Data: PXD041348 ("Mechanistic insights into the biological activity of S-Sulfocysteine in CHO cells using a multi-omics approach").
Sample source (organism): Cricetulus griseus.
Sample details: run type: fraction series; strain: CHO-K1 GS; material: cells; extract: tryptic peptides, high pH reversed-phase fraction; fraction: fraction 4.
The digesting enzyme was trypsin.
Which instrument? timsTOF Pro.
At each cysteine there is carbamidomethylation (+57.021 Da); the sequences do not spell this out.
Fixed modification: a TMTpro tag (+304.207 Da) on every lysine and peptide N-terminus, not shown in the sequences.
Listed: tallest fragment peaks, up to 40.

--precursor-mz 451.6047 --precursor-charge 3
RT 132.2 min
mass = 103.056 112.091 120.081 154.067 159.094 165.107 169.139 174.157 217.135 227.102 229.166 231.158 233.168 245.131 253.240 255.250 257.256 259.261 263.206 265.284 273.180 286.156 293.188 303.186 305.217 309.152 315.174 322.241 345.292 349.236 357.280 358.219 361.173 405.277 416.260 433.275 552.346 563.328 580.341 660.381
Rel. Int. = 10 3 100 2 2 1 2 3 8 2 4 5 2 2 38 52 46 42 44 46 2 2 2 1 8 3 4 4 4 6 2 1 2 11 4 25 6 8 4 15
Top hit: QFLPFLQR
ID confidence: strong
PTMs: only the fixed ones
Monoisotopic mass: 1351.7937 Da
Intensity explained: 33%
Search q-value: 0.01
Precursor neutral mass: 1351.792 Da
Order not shown by the fragments: L6-R8
Fragment matches: imm F at 120.081, a1 at 405.277, y3 at 416.260, b1 at 433.275, a2 at 552.346, y4 at 563.328, b2 at 580.341, y5 at 660.381